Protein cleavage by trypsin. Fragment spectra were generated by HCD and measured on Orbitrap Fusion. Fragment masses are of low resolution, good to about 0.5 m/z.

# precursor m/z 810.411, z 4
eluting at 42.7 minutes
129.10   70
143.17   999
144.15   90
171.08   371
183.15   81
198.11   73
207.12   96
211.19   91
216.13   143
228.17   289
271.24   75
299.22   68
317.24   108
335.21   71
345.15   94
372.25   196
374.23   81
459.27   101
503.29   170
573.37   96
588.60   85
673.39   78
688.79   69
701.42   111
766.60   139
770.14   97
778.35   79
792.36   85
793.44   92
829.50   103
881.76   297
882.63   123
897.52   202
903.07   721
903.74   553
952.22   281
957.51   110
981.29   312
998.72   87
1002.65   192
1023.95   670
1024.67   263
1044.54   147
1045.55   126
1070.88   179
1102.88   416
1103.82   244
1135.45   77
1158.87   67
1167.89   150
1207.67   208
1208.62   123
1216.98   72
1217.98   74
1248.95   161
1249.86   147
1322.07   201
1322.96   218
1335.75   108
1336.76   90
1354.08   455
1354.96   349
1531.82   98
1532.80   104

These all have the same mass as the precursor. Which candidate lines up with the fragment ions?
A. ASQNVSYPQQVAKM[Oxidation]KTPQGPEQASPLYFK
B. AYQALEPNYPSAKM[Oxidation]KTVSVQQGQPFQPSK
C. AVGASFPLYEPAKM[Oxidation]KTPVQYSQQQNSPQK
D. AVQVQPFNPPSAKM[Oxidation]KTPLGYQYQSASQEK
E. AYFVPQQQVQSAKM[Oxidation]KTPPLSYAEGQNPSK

Final answer: C, AVGASFPLYEPAKM[Oxidation]KTPVQYSQQQNSPQK. Match counts for b and y ions: 4 for A, 5 for B, 22 for C, 7 for D and 5 for E.

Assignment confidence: almost certain, 99%
Annotated peaks: 372.25 is y3 | 459.27 is y4 | 573.37 is y5 | 701.42 is y6 | 829.50 is y7 | 957.51 is y8 | 1044.54 is y9 | 1207.67 is y10 | 1335.75 is y11 | 1531.82 is y13 | 766.60 is y13^2 | 1102.88 is y19^2 | 778.35 is y20^3 | 1248.95 is y21^2 | 1354.08 is y23^2 | 981.29 is y25^3 | 1023.95 is y27^3 | 171.08 is b2 | 228.17 is b3 | 299.22 is b4 | 129.10 is y1-H2O | 143.17 is a2 | 271.24 is a4 | 903.07 is b17^2 or y23^3 | 952.22 is y24^3 or b18^2 | 1208.62 is y10+i | 1336.76 is y11+i | 1532.80 is y13+i